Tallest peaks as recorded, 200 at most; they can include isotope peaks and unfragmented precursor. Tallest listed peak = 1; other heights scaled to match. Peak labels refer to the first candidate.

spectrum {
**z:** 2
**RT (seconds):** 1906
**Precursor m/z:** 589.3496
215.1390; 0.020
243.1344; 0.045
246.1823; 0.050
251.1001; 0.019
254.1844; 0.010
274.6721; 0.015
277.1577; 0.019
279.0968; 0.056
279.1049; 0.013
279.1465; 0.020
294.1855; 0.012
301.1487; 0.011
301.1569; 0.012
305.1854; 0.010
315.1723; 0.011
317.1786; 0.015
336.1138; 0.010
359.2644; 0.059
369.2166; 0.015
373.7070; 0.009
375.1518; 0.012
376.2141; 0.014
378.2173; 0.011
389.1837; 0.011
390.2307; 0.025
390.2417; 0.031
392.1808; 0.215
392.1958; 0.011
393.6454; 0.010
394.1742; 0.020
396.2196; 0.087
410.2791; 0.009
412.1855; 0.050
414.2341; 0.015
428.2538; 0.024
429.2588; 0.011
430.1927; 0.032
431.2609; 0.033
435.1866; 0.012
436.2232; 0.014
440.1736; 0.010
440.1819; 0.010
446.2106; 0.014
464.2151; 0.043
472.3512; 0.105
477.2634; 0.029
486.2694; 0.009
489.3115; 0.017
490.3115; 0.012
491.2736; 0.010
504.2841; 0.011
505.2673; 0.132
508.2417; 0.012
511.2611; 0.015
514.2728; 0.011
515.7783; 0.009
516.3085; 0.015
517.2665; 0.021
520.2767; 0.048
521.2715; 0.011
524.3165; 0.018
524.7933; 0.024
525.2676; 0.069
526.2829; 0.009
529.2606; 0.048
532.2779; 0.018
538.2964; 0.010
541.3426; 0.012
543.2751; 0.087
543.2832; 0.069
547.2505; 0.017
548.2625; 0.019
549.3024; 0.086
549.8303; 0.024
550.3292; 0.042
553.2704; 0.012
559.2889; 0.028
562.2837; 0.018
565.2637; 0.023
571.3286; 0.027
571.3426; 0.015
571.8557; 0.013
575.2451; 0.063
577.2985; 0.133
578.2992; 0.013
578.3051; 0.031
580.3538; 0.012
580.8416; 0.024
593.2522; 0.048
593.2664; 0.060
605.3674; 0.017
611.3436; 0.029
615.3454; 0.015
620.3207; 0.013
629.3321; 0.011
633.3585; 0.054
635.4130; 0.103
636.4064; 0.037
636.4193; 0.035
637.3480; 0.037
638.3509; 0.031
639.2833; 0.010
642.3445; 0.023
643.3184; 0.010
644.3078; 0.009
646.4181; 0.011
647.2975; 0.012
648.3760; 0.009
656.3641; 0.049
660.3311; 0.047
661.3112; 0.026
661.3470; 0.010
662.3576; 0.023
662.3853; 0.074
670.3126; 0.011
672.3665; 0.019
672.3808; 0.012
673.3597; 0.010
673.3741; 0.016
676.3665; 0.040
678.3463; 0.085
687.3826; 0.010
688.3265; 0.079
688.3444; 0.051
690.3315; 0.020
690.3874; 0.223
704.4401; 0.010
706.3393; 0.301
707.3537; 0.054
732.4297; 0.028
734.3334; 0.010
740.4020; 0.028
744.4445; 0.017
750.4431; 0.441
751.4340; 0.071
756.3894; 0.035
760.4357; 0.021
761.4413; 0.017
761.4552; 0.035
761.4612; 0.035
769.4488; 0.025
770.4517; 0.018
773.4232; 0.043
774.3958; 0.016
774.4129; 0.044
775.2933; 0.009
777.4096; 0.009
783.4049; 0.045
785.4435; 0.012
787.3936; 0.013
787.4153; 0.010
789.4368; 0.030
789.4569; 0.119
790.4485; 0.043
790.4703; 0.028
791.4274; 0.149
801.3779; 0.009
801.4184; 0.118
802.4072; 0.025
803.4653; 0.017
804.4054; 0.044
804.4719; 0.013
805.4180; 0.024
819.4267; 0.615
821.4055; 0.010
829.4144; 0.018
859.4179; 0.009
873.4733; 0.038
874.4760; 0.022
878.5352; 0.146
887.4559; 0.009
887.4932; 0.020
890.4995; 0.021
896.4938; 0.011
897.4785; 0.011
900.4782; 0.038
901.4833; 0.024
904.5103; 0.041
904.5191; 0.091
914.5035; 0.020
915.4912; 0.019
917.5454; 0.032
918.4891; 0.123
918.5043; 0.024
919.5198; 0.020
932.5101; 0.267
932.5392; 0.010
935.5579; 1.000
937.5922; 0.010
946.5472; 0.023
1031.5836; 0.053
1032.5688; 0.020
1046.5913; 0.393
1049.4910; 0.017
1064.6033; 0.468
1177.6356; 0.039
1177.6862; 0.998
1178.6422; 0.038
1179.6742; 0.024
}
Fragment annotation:
215.1390 a2
243.1344 b2
246.1823 y2
277.1577 internal-YL
279.0968 internal-DY
301.1487 internal-GKD
359.2644 y3
390.2417 internal-YLI
392.1808 internal-DYL
428.2538 b4
429.2588 b4 isotope
430.1927 internal-EGKD
431.2609 y7-NH3++
464.2151 internal-GKDY
472.3512 y4
489.3115 internal-YLIV
505.2673 internal-DYLI
520.2767 internal-KDYL
525.2676 b5-H2O
543.2751 b5
580.8416 p-NH3++
635.4130 y5
636.4193 y5 isotope
678.3463 a6
688.3265 b6-H2O
706.3393 b6
732.4297 y6-H2O
750.4431 y6
791.4274 a7
801.4184 b7-H2O
802.4072 b7-NH3
819.4267 b7
878.5352 y7
904.5191 a8
914.5035 b8-H2O
915.4912 b8-NH3
917.5454 y8-H2O
932.5101 b8
935.5579 y8
1031.5836 b9
1046.5913 y9-H2O
1064.6033 y9
1177.6862 p
Call: LEGKDYLIVK 99%
Mods: none | Calculated monoisotopic mass: 1176.6754 Da | Precursor mass error: +7.8 ppm | Intensity explained: 62% | Cleavages seen: 9 of 9 | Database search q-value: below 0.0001 | From protein: Co-chaperonin GroES (groES, A0A3M7L5Y8) | Observed mass: 1176.685 Da

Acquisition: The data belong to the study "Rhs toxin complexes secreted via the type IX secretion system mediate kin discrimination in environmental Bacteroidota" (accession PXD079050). This one is from Chryseobacterium nematophagum. Recorded for this sample: material: culture supernatant (secreted proteins); time: overnight culture; extract: TCA precipitation. The digest was prepared with trypsin. Acquisition instrument: timsTOF HT.